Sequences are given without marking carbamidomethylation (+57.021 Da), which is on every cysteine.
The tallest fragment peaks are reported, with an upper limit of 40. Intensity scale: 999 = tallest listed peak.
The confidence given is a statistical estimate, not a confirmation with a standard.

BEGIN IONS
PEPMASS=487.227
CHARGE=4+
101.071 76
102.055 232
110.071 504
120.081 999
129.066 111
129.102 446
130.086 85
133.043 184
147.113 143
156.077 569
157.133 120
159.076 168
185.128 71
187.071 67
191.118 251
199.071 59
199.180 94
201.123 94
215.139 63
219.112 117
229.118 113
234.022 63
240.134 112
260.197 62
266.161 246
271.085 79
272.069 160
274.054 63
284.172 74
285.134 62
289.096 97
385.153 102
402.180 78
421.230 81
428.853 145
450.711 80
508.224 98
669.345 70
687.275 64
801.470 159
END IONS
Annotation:
- a1, 101.071
- immonium E, 102.055
- immonium H, 110.071
- immonium F, 120.081
- immonium C(cam), 133.043
- y1, 156.077
- internal DA-CO, 159.076
- internal DA, 187.071
- internal LS, 201.123
- internal LD, 229.118
- y2-H2O, 266.161
- b2-H2O, 271.085
- b2-NH3, 272.069
- y2, 284.172
- internal FH, 285.134
- b2, 289.096
- b3-NH3, 385.153
- b3, 402.180
- y3, 421.230
- y7++, 450.711
- y8++, 508.224
- y5, 669.345
- b6-H2O, 687.275
Proposed peptides:
1) QCLSSELLDACTFHKH (firm)
Mods: only the fixed ones
Monoisotopic mass: 1944.8822 Da
Explained intensity: 67%
Bonds covered: 8 of 15
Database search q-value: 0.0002
From protein: Inhibitor of carbonic anhydrase (Inhca, A0ABK0LXQ3)
Position in protein: 793-808
Protein's organism: Rattus norvegicus
Measured neutral mass: 1944.879 Da
Residues whose order the peaks leave open: Q1-C2, S4-L8, A10-C11, T12-F13

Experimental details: Origin (species): Rattus norvegicus. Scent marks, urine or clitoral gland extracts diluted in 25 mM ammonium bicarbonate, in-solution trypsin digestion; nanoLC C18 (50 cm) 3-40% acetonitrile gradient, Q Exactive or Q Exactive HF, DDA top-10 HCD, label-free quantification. Experimental condition: method: nanoLC-MS/MS, data-dependent acquisition, label-free. Digestion of the proteins employed trypsin.